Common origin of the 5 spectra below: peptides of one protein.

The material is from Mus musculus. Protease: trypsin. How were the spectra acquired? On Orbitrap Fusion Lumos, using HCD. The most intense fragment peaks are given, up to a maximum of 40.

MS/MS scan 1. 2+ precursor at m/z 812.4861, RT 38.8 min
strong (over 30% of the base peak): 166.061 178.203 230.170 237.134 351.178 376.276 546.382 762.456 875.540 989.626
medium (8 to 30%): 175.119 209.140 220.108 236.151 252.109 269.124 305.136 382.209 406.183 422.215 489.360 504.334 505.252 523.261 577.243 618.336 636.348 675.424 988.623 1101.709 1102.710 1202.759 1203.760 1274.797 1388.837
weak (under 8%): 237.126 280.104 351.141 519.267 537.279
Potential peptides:
1. VHNATLILSEGLK(+229.16), probability 0.99
Labelled peaks:
a2	209.140
cleaved tag	230.170
b2	237.134
int HN	252.109
b3	351.178
y1	376.276
b4	422.215
y2	489.360
b5-H2O	505.252
b5	523.261
y3	546.382
b6-H2O	618.336
b6	636.348
y4	675.424
y5	762.456
y6	875.540
y7	988.623
y8	1101.709
y9	1202.759
y9 13C	1203.760

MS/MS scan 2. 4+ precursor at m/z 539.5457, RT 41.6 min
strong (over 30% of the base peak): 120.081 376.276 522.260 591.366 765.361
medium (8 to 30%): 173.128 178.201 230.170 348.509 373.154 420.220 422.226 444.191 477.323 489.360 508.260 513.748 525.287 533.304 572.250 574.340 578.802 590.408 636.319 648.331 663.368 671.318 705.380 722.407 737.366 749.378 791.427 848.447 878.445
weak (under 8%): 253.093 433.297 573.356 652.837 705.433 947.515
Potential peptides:
1. RAGHQLQHDLFFDTLK(+229.16), probability 0.99
Labelled peaks:
imm F	120.081
cleaved tag	230.170
b9^3	348.509
y1	376.276
b4	422.226
y2	489.360
b9-NH3^2	513.748
b9^2	522.260
b10^2	578.802
y3	590.408
b6	663.368
y4	705.433
b7	791.427

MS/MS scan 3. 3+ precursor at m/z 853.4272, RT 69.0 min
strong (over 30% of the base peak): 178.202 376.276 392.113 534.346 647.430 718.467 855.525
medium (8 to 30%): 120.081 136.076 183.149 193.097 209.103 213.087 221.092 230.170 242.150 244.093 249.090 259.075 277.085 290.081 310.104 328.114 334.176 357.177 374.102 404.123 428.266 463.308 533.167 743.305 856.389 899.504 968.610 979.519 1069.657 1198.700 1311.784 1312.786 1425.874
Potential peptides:
1. M(+15.99)EDPIC(+57.02)ENEILETLHAIASK(+229.16), probability 0.99
Labelled peaks:
int HA	209.103
b2-CH4SO	213.087
cleaved tag	230.170
int EN	244.093
a2	249.090
b2-H2O	259.075
b2	277.085
int C(+57.02)E	290.081
b3-CH4SO	328.114
int NEI	357.177
b3-H2O	374.102
y1	376.276
b3	392.113
int C(+57.02)EN	404.123
y6^2	428.266
y2	463.308
int C(+57.02)ENE	533.167
y3	534.346
y4	647.430
y5	718.467
int PIC(+57.02)ENE	743.305
y6	855.525
y7	968.610
y8	1069.657
y9	1198.700
y10	1311.784
y10 13C	1312.786

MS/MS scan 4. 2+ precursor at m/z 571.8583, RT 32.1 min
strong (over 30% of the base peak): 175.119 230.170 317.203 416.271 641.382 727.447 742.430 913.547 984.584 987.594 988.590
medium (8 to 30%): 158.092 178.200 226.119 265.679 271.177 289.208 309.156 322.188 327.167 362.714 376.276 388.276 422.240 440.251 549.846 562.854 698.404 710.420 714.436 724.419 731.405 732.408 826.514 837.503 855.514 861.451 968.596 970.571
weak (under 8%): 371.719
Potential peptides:
1. (+229.16)-SVPQTILR, probability 0.99
Labelled peaks:
y1-NH3	158.092
y1	175.119
int PQ	226.119
cleaved tag	230.170
y2-NH3	271.177
a1	289.208
int PQT-H2O	309.156
b1	317.203
int PQT	327.167
a2	388.276
b2	416.271
int PQTI	440.251
p-H2O^2	562.854
b4	641.382
y6-NH3	710.420
a5	714.436
b5-H2O	724.419
y6	727.447
b5	742.430
y7	826.514
b6-H2O	837.503
b6	855.514
b7	968.596

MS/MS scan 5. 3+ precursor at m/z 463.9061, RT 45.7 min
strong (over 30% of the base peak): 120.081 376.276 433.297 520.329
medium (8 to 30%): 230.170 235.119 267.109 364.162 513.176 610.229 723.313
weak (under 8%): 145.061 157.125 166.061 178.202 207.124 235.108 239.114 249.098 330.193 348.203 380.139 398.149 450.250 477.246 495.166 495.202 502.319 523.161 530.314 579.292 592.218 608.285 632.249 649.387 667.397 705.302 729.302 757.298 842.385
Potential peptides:
1. LPHEMDFSGK(+229.16), probability 0.99
Labelled peaks:
imm F	120.081
int SG	145.061
int PH-CO	207.124
cleaved tag	230.170
int FS	235.108
int PH	235.119
int HE-CO	239.114
int HE-H2O	249.098
int HE	267.109
b3-H2O	330.193
b3	348.203
int PHE	364.162
y1	376.276
int HEM-H2O	380.139
int HEM	398.149
y2	433.297
b4	477.246
int PHEM	495.202
y3-H2O	502.319
int HEMD	513.176
y3	520.329
b5	608.285
int PHEMD	610.229
y4-H2O	649.387
y4	667.397
b6-H2O	705.302
b6	723.313
int PHEMDF	757.298

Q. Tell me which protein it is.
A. Glycine dehydrogenase (decarboxylating), mitochondrial (Gldc, Q91W43).

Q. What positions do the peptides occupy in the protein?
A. MEDPICENEILETLHAIASK (112-131), SVPQTILR (147-154), LPHEMDFSGK (253-262), VHNATLILSEGLK (416-428), RAGHQLQHDLFFDTLK (429-444).

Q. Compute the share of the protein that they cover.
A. 67 out of 1025 residues (7%).